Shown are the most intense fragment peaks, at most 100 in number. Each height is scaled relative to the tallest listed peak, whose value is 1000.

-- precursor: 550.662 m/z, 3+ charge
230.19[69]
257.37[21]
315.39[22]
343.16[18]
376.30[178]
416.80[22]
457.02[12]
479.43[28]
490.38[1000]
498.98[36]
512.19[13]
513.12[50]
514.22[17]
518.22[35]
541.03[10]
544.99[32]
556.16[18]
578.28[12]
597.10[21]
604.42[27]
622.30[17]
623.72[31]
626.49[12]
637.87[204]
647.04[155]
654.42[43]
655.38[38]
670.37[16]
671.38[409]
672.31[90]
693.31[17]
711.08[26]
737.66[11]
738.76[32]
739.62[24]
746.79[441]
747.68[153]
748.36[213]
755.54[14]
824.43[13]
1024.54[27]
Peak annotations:
- 376.30: y1 +K(tmt)
- 257.37: y2^2 +H
- 479.43: y6^2
- 654.42: y9^2 +NVD(na)
- 1024.54: b7
- 637.87: b9^2 +IH
- 315.39: a1
- 544.99: p-H2O^3
Peptide: (tmt)-LNVDFALIHK(tmt) + a sodium ion in place of a proton (+21.982 Da) (site open) [strong]

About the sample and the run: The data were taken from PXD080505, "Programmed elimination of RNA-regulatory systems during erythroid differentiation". The study covers Homo sapiens and Mus musculus. The sample was digested using trypsin. Fragmentation used: CID. Fragment m/z values are accurate only to about 0.5.